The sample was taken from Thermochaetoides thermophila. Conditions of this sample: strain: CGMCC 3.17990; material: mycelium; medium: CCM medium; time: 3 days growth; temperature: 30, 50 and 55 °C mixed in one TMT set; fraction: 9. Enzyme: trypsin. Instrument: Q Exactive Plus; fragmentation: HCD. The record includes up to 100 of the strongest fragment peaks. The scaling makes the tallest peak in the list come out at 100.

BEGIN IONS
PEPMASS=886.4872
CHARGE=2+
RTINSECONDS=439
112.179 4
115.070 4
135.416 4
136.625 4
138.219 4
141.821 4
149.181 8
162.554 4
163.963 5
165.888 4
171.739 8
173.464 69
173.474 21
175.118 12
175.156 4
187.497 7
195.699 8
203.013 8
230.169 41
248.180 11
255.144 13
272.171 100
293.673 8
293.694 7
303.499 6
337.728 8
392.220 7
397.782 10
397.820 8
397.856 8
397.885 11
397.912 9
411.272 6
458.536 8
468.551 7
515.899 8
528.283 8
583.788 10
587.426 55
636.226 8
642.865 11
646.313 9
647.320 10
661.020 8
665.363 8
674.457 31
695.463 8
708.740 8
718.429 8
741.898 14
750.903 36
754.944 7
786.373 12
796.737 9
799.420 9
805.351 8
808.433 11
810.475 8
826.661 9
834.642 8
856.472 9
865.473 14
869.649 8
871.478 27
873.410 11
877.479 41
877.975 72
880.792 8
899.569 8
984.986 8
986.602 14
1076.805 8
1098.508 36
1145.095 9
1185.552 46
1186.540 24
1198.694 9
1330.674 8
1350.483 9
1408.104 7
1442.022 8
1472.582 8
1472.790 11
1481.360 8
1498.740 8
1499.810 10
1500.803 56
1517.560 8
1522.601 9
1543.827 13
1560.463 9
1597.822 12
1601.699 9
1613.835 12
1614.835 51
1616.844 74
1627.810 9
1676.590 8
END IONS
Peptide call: [TMT6plex]-K[TMT6plex]SPQSPNSSEPR - 99%
Modifications: a TMT 6/10/11-plex tag on the N-terminus and a TMT 6/10/11-plex tag on K1
Calculated monoisotopic mass: 1770.9630 Da
Precursor mass error: -1.8 ppm
Backbone bonds with an ion: 7 of 11
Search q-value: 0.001
Measured neutral mass: 1770.960 Da
Order not fixed by the main ion series: P3-Q4, P6-S8, S9-E10
Assigned peaks: 272.17: y2+ | 877.98: parent-NH3++ | 1500.80: b10+ | 587.43: b1+ | 1185.55: y11+ | 230.17: intact tag | 877.48: parent-H2O++ | 750.90: b10++ | 1098.51: y10+ | 674.46: b2+ | 741.90: b10-H2O++ | 986.60: b5+ | 255.14: y2-NH3+ | 786.37: y7+ | 175.12: y1+ | 642.87: b8++ | 873.41: y8+ | 799.42: b11++ | 899.57: b4+